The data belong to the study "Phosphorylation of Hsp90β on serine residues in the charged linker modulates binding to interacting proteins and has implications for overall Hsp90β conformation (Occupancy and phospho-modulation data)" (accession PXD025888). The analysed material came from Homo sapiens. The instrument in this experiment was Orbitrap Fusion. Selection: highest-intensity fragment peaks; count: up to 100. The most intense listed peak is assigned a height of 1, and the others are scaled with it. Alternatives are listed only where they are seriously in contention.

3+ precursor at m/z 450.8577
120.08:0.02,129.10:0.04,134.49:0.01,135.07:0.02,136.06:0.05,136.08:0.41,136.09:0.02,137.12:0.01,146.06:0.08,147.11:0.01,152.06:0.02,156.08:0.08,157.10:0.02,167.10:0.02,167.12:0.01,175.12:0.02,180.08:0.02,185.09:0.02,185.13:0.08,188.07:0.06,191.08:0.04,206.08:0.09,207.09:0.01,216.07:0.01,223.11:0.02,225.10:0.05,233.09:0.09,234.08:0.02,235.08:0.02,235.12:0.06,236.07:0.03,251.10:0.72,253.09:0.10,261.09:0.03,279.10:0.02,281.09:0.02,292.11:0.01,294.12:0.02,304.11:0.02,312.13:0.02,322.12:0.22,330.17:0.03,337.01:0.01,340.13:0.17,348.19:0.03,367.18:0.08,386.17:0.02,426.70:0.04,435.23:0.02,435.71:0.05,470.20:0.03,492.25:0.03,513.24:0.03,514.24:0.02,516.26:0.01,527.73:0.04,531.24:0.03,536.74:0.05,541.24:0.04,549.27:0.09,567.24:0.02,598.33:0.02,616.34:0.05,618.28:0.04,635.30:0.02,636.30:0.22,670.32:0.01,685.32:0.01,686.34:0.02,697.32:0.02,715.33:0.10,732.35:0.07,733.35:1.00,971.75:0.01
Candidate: DYSDHPSGGSYR[Label:13C(6)15N(4)]
Certainty: 99%
Also possible: none
PTMs: a heavy SILAC label on R12
Calculated monoisotopic mass: 1349.5512 Da
Intensity explained: 71%
Bond coverage: 9 of 11
Neutral mass: 1349.551 Da
Order not fixed by the main ion series: D1-Y2, S3-D4
Labelled peaks: {"733.35": "y7", "251.10": "a2", "136.08": "imm. Y", "636.30": "y6", "322.12": "SDH-H2O internal", "340.13": "SDH internal", "253.09": "DH internal", "549.27": "y5", "185.13": "y1", "367.18": "y7^2+", "235.12": "HP internal", "536.74": "y10^2+", "225.10": "DH-CO internal", "435.71": "y8^2+", "426.70": "y8-H2O^2+", "527.73": "y10-H2O^2+", "261.09": "b2-H2O", "492.25": "y4", "348.19": "y2", "435.23": "y3", "185.09": "PS internal", "386.17": "PSGGS internal", "157.10": "PS-CO internal", "279.10": "b2", "167.12": "y1-H2O"}